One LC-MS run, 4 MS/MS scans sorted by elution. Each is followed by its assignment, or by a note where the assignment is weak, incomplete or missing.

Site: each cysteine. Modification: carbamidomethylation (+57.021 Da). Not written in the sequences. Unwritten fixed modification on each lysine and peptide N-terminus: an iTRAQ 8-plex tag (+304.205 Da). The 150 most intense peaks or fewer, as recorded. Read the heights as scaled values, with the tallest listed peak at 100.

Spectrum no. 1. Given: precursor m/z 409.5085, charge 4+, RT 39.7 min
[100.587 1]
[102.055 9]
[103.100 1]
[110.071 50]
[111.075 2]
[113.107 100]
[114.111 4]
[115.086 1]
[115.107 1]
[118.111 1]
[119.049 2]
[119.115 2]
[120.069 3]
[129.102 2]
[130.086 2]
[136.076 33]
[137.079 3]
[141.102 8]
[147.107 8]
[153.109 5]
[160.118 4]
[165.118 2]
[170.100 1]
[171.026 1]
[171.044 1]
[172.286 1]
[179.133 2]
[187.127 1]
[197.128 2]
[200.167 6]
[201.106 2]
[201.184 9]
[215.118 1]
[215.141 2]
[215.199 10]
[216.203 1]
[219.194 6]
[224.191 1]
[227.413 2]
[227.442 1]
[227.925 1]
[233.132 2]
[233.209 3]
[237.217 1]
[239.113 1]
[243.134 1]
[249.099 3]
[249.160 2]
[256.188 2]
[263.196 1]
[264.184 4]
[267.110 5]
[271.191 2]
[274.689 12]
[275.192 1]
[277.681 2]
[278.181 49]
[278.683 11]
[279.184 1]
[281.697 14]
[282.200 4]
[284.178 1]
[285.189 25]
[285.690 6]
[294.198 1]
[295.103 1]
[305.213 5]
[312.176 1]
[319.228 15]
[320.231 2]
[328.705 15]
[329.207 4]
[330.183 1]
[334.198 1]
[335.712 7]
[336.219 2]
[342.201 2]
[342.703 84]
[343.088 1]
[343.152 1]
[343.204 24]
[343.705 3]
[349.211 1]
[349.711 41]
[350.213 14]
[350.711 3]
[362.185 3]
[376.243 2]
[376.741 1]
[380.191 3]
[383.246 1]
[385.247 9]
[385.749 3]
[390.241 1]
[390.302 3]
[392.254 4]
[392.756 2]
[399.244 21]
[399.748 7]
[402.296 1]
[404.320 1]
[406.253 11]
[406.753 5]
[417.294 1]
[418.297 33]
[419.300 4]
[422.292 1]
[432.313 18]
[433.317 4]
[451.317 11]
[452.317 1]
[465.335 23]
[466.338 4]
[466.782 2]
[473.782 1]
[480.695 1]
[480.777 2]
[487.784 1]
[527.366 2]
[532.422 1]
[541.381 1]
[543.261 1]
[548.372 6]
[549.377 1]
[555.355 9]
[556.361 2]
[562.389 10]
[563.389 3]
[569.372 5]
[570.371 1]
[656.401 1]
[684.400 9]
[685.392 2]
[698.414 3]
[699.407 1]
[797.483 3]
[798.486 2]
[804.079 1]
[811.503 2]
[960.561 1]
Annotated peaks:
113.107	reporter ion
110.071	H immonium
278.181	b2++
349.711	b3++
136.076	Y immonium
418.297	b1+
350.213	b3++ iso1
274.689	y2++
406.253	b4++
451.317	y1+
278.683	b2++ iso1
555.355	b2+
548.372	y2+
406.753	b4++ iso1
305.213	intact tag
114.111	reporter ion
419.300	b1+ iso1
698.414	b3+
137.079	Y immonium iso1
350.711	b3++ iso2
390.302	a1+
111.075	H immonium iso1
811.503	b4+
527.366	a2+
556.361	b2+ iso1
119.115	reporter ion
452.317	y1+ iso1
115.107	reporter ion
390.241	internal LYL
549.377	y2+ iso1
279.184	b2++ iso2
487.784	b5++
118.111	reporter ion
275.192	y2++ iso1
Best hit: IHE(+14.02)LYLPK
Probability correct: 55%
Could also be: something unlisted (45%)
Observed mass: 1634.005 Da

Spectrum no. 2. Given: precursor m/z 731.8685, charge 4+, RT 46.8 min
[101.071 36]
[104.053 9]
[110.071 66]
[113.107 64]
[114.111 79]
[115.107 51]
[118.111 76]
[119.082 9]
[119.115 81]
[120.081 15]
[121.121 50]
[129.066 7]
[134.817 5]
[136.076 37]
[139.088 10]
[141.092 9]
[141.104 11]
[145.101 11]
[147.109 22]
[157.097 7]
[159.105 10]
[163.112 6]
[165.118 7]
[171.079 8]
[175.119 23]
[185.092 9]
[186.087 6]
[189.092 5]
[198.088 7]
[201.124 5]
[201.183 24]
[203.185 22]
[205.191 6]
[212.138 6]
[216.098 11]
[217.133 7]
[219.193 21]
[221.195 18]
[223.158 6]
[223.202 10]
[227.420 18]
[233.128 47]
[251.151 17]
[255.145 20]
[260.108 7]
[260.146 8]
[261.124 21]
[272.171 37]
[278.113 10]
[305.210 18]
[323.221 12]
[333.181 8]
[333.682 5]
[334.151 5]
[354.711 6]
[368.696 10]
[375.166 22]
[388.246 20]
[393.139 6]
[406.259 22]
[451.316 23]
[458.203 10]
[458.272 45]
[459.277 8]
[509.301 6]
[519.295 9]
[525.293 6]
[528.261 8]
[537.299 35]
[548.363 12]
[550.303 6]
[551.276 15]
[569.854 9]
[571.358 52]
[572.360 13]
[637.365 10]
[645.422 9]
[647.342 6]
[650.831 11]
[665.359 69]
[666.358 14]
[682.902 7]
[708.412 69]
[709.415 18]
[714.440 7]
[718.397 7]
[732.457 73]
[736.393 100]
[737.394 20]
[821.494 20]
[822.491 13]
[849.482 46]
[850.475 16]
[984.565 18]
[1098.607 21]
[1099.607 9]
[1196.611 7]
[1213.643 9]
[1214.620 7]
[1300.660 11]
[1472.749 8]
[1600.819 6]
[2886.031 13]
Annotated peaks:
736.393	b4+
119.115	reporter ion
114.111	reporter ion
118.111	reporter ion
708.412	y6+
665.359	b3+
110.071	H immonium
113.107	reporter ion
571.358	y5+
115.107	reporter ion
121.121	reporter ion
233.128	internal PY-CO
849.482	b5+
458.272	y4+
136.076	Y immonium
272.171	y2+
101.071	Q immonium
537.299	b2+
175.119	y1+
375.166	internal PYN
406.259	b1+
261.124	internal PY
1098.607	y9+
255.145	y2-NH3+
821.494	y7+
737.394	b4+ iso1
305.210	intact tag
984.565	y8+
709.415	y6+ iso1
251.151	internal LH
666.358	b3+ iso1
822.491	y7+ iso1
572.360	y5+ iso1
1300.660	y11+
216.098	internal NT
650.831	y11++
278.113	internal YN
637.365	a3+
1099.607	y9+ iso1
104.053	M immonium
1213.643	y10+
519.295	b2-H2O+
459.277	y4+ iso1
260.108	internal MQ
198.088	internal NT-H2O
1196.611	y10-NH3+
718.397	b4-H2O+
509.301	a2+
186.087	internal QG
393.139	internal N(+0.98)NY
354.711	y6++
647.342	b3-H2O+
201.124	internal LS
Best hit: TMQALPYNTQGNSN(+0.98)NYLHLSVPR as its M+1 isotope
Probability correct: 75%
Could also be: TMQALPYNTQGNSNN(+0.98)YLHLSVPR as its M+1 isotope (10%)
Observed mass: 2923.445 Da (M+1 peak)

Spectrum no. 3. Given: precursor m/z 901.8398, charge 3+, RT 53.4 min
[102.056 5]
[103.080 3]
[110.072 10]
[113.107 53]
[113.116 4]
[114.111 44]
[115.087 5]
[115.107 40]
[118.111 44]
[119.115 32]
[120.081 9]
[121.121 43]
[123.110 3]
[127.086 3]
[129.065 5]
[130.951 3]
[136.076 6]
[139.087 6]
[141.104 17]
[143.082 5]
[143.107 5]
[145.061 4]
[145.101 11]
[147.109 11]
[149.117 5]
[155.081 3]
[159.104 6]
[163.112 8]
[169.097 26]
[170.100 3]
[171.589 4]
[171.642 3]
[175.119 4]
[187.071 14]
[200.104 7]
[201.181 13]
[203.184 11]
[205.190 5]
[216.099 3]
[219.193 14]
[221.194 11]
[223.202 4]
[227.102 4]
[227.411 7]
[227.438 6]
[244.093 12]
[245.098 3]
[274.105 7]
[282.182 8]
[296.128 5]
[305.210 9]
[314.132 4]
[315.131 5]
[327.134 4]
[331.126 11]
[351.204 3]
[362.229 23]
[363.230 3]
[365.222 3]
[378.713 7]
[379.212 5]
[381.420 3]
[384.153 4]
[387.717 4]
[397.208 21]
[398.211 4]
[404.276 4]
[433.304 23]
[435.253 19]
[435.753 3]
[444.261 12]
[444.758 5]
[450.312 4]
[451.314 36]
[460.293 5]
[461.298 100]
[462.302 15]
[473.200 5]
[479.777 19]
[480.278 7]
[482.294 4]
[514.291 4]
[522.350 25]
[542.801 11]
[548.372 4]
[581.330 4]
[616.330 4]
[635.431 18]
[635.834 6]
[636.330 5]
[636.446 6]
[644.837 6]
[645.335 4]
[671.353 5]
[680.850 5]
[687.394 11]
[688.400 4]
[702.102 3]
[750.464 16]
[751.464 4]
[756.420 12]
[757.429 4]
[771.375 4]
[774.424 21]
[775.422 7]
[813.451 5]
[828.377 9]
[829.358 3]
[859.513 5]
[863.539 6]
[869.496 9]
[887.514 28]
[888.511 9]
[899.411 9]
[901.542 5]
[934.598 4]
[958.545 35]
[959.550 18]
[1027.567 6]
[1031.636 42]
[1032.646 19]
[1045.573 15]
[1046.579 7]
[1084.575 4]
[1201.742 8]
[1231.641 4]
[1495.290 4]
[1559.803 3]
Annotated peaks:
461.298	b2+
113.107	reporter ion
118.111	reporter ion
114.111	reporter ion
121.121	reporter ion
1031.636	y7+
115.107	reporter ion
451.314	y1+
958.545	b7+
119.115	reporter ion
887.514	b6+
169.097	internal PA
522.350	y2+
362.229	b1+
433.304	a2+
397.208	internal PALD
774.424	b5+
1032.646	y7+ iso1
959.550	b7+ iso1
635.431	y3+
750.464	y4+
462.302	b2+ iso1
1045.573	b8+
187.071	internal GE
756.420	b5-H2O+
244.093	internal GEG
687.394	b4+
305.210	intact tag
869.496	b6-H2O+
888.511	b6+ iso1
282.182	internal LPA
1201.742	y9+
1046.579	b8+ iso1
775.422	b5+ iso1
1027.567	b8-H2O+
863.539	y5+
859.513	a6+
143.082	internal AA
115.087	internal AA-CO
129.065	internal GA
102.056	E immonium
398.211	internal PALD iso1
145.061	internal SG
314.132	internal PES
1231.641	b10+
751.464	y4+ iso1
113.116	reporter ion
934.598	y6+
757.429	b5-H2O+ iso1
227.102	internal PE
1084.575	b9-H2O+
688.400	b4+ iso1
245.098	internal GEG iso1
363.230	b1+ iso1
170.100	internal PA iso1
Best hit: GVPESLASGEGAAAGLPALDLAK as its M+1 isotope
Probability correct: 99%
Could also be: none found
Bonds covered: 16 of 22 | Observed mass: 2702.498 Da (M+1 peak) | Order not shown by the fragments: P3-E4, G9-E10, G11-A14, G15-L16

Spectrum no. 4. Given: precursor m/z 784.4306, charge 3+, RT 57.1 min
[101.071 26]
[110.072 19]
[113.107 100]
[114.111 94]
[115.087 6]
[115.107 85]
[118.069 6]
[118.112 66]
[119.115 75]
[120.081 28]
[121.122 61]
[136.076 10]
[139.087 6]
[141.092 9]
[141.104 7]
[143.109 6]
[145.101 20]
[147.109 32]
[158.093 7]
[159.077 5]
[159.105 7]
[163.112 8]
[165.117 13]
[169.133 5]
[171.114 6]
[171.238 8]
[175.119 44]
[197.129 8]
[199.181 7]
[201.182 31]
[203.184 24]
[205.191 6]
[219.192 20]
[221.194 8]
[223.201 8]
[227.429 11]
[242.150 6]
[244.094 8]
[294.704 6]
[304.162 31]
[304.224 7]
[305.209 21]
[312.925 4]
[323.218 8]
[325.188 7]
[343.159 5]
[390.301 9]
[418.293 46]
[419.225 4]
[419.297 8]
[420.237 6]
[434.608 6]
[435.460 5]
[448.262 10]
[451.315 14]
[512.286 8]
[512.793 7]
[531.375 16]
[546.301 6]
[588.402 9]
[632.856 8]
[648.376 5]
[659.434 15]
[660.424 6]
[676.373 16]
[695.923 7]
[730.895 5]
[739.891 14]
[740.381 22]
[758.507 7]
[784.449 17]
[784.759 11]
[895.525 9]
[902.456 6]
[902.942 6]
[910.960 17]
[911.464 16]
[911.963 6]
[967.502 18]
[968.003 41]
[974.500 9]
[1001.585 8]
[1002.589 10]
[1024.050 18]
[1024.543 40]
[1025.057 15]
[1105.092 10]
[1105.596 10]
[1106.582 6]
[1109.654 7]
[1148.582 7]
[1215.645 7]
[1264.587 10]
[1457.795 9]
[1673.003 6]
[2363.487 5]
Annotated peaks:
113.107	reporter ion
114.111	reporter ion
115.107	reporter ion
119.115	reporter ion
118.112	reporter ion
121.122	reporter ion
418.293	b1+
175.119	y1+
968.003	y17++ iso1
304.162	y2+
101.071	Q immonium
967.502	y17++
910.960	y16++
911.464	y16++ iso1
531.375	b2+
659.434	b4+
895.525	b6+
390.301	a1+
588.402	b3+
974.500	y8+
419.297	b1+ iso1
1215.645	y10+
758.507	b5+
158.093	y1-NH3+
242.150	internal IGA
911.963	y16++ iso2
902.456	y16-NH3++
Best hit: IIGAVDQIQLTQAQLEER plus a sodium ion in place of a proton (+21.982 Da), site not determined
Probability correct: 90%
Could also be: none found
Observed mass: 2350.270 Da

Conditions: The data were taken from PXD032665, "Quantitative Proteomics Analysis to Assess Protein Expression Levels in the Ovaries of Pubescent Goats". The sample is from Capra hircus. Sample conditions: strain: Anhui white goat; material: ovary; itraq mix: prepubertal and pubertal ovaries. Enzymatic digestion was performed using trypsin. Run on Q Exactive HF.